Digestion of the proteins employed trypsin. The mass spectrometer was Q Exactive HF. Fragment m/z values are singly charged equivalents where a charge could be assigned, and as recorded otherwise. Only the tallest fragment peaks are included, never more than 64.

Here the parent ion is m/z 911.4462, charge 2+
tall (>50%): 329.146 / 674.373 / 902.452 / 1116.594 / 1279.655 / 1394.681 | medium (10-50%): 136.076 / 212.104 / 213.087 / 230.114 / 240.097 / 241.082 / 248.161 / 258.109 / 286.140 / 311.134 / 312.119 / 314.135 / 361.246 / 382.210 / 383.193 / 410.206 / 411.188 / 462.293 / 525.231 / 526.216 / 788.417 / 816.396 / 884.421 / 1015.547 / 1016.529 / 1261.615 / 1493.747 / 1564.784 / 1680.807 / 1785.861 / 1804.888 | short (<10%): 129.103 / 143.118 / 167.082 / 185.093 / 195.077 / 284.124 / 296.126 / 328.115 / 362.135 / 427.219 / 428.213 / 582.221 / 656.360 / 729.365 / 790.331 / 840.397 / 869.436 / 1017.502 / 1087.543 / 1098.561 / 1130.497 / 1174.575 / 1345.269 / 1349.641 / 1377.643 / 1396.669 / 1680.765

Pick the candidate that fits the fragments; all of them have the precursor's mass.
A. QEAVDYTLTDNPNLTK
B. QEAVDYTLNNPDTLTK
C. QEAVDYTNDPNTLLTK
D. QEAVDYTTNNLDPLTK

B

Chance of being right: 99%
Explained peaks: 1394.681 (y12), 674.373 (y6), 1116.594 (y10), 902.452 (y8), 329.146 (b3), 1279.655 (y11), 258.109 (b2), 312.119 (b3-NH3), 1015.547 (y9), 1493.747 (y13), 788.417 (y7), 411.188 (b4-NH3), 526.216 (b5-NH3), 525.231 (b5-H2O), 311.134 (b3-H2O), 462.293 (y4), 1564.784 (y14), 230.114 (a2), 286.140 (AVD internal), 240.097 (b2-H2O), 241.082 (b2-NH3), 410.206 (b4-H2O), 248.161 (y2), 213.087 (PD internal), 314.135 (PDT internal), 361.246 (y3), 136.076 (imm(Y)), 212.104 (NP internal), 656.360 (y6-H2O), 428.213 (b4), 1377.643 (y12-NH3), 129.103 (y1-H2O), 296.126 (PDT-H2O internal), 790.331 (b7-NH3), 185.093 (PD-CO internal), 427.219 (PDTL internal)